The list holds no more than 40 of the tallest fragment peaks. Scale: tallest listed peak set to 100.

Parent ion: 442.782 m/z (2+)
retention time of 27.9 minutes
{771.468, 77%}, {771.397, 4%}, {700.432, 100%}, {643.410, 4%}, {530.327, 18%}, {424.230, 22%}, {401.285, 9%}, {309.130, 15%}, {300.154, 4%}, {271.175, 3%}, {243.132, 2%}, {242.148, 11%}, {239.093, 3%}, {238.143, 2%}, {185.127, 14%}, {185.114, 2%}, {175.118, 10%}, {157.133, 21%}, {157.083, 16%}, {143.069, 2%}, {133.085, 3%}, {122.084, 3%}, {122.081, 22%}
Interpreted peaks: 157.133 a2 | 175.118 y1 | 185.127 b2 | 242.148 b3 | 243.132 LE internal | 271.175 y2-NH3 | 300.154 GLE internal | 401.285 y3 | 530.327 y4 | 643.410 y5 | 700.432 y6 | 771.468 y7
Best match: IAGLEIIR
Reliability: 99%
Mods: none; Molecular formula: C40H73N11O11; Intensity explained: 75%; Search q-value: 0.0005; Precursor neutral mass: 883.549 Da; Order not shown by the fragments: none

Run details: Taxon: Spironucleus salmonicida. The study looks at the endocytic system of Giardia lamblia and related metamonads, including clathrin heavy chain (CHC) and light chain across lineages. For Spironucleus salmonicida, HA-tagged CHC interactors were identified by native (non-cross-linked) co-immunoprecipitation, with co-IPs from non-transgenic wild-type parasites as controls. Sample details: extract: native anti-HA co-immunoprecipitation eluate. The protease used was trypsin. Measured on Orbitrap Fusion Lumos.